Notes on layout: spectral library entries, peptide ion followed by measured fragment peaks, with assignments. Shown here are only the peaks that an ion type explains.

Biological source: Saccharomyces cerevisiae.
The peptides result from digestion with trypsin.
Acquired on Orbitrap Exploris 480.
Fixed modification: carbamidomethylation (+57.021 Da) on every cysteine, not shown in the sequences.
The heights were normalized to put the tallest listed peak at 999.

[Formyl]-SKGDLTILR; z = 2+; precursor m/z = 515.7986
mass: 175.119 | y: 158 | annotation: y1
mass: 216.135 | y: 100 | annotation: a2
mass: 226.119 | y: 198 | annotation: b2-H2O
mass: 283.139 | y: 70 | annotation: b3-H2O
mass: 401.288 | y: 60 | annotation: y3
mass: 416.176 | y: 103 | annotation: b4
mass: 458.284 | y: 69 | annotation: y8(2+)
mass: 502.335 | y: 222 | annotation: y4
mass: 506.793 | y: 56 | annotation: precursor-H2O(2+)
mass: 615.419 | y: 344 | annotation: y5
mass: 730.446 | y: 260 | annotation: y6
mass: 787.467 | y: 999 | annotation: y7
Posterior probability: 90%

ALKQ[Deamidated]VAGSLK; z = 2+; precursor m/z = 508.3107
mass: 129.102 | y: 999 | annotation: y1-H2O
mass: 130.086 | y: 202 | annotation: y1-NH3
mass: 147.113 | y: 333 | annotation: y1
mass: 157.133 | y: 395 | annotation: a2
mass: 185.129 | y: 120 | annotation: b2
mass: 201.122 | y: 61 | annotation: internal SL
mass: 242.186 | y: 62 | annotation: y2-H2O
mass: 260.198 | y: 125 | annotation: y2
mass: 404.253 | y: 83 | annotation: y4
mass: 407.734 | y: 130 | annotation: y8-NH3(2+)
mass: 416.251 | y: 380 | annotation: y8(2+)
mass: 442.267 | y: 99 | annotation: b4
mass: 475.290 | y: 182 | annotation: y5
mass: 574.355 | y: 243 | annotation: y6
mass: 685.396 | y: 119 | annotation: y7-H2O
mass: 703.397 | y: 571 | annotation: y7
mass: 831.492 | y: 415 | annotation: y8
Posterior probability: 99%

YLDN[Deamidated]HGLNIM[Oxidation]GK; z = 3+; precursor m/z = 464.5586
mass: 110.071 | y: 83 | annotation: imm. H
mass: 129.102 | y: 164 | annotation: y1-H2O
mass: 130.087 | y: 48 | annotation: y1-NH3
mass: 136.076 | y: 999 | annotation: imm. Y
mass: 147.113 | y: 58 | annotation: y1
mass: 204.134 | y: 120 | annotation: y2
mass: 249.160 | y: 142 | annotation: a2
mass: 287.172 | y: 39 | annotation: y3-CH4SO
mass: 351.172 | y: 63 | annotation: y3
mass: 400.256 | y: 32 | annotation: y4-CH4SO
mass: 411.235 | y: 47 | annotation: y8-CH4SO(2+)
mass: 425.144 | y: 27 | annotation: internal DN[Deamidated]HG
mass: 443.232 | y: 82 | annotation: y8(2+)
mass: 500.749 | y: 50 | annotation: y9(2+)
mass: 526.259 | y: 98 | annotation: y10-CH4SO(2+)
mass: 558.264 | y: 70 | annotation: y10(2+)
mass: 578.292 | y: 39 | annotation: y5
mass: 582.805 | y: 87 | annotation: y11-CH4SO(2+)
mass: 614.799 | y: 90 | annotation: y11(2+)
mass: 684.404 | y: 75 | annotation: y7-CH4SO
mass: 748.406 | y: 77 | annotation: y7
Posterior probability: 98%